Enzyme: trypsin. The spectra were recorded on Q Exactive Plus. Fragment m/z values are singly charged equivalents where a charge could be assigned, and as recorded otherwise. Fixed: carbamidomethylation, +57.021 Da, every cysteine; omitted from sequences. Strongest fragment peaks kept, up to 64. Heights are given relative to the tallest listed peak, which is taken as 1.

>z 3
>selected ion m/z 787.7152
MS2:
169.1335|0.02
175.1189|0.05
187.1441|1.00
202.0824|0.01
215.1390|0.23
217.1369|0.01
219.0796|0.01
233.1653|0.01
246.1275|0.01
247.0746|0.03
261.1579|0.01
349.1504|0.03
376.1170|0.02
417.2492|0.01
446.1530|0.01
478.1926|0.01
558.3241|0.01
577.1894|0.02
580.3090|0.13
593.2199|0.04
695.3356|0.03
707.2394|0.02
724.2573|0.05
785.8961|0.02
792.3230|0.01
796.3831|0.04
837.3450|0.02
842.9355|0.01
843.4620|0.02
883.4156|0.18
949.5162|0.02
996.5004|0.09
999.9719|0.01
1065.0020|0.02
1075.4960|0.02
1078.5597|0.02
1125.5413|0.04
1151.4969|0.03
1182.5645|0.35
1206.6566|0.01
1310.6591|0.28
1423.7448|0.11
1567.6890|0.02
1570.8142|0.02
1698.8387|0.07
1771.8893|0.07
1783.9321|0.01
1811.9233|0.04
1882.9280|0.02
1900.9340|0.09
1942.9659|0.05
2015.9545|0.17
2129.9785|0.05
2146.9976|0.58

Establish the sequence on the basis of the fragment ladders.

Charge 3+ and m/z 787.7152 put the neutral mass of the precursor at 2360.124 Da.

The y series goes from the C-terminus, and its starting value is water plus a proton (19.018):
y1 175.1189: +156.1011 = R
y3 417.2492: +242.1303 = a mass that would fit E + L/I, or K + N
y4 580.3090: +163.0598 = Y
y5 695.3356: +115.0266 = D
y6 796.3831: +101.0475 = T
y7 883.4156: +87.0325 = S
y8 996.5004: +113.0848 = L/I
y9 1125.5413: +129.0409 = E
y10 1182.5645: +57.0232 = G
y11 1310.6591: +128.0946 = K
y12 1423.7448: +113.0857 = L/I
y13 1570.8142: +147.0694 = F
y15 1771.8893: +201.0751 = a mass that would fit N + S
y16 1900.9340: +129.0447 = E
y17 2015.9545: +115.0205 = D
y18 2146.9976: +131.0431 = M
Between the last y ion and the whole peptide (MH+): 214.13 = a mass that would fit L/I + T

Result: (214.13 Da)MDE(201.0751 Da)FLKGELSTDY(242.1303 Da)R, incomplete where a mass is shown. Any L could be I.

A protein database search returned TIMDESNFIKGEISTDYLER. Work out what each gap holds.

The gap of 214.13 is TI, calculated 214.132.
The gap of 201.0751 is SN, calculated 201.075.
The gap of 242.1303 is LE, calculated 242.127.
Its calculated mass is 2360.121 Da, and the precursor gives 2360.124.

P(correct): 99%
Labelled peaks:
| m/z | ion |
|---|---|
| 175.1189 | y1 +R |
| 417.2492 | y3 +LE |
| 580.3090 | y4 +Y |
| 695.3356 | y5 +D |
| 796.3831 | y6 +T |
| 883.4156 | y7 +S |
| 996.5004 | y8 +I |
| 1125.5413 | y9 +E |
| 1182.5645 | y10 +G |
| 1310.6591 | y11 +K |
| 1423.7448 | y12 +I |
| 1570.8142 | y13 +F |
| 842.9355 | y14^2 +N |
| 1771.8893 | y15 +S |
| 1900.9340 | y16 +E |
| 2015.9545 | y17 +D |
| 2146.9976 | y18 +M |
| 215.1390 | b2 +TI |
| 1882.9280 | y16-H2O |
| 999.9719 | y17-NH3^2 |
| 2129.9785 | y18-NH3 |
| 1065.0020 | y18-H2O^2 |
| 187.1441 | a2 |
| 202.0824 | internal SN |
| 219.0796 | internal MD-CO |
| 233.1653 | internal FI-CO |
| 247.0746 | internal MD |
| 261.1579 | internal FI |
| 349.1504 | internal SNF |
| 376.1170 | internal MDE |
| 446.1530 | internal DESN |
| 478.1926 | internal ESNF |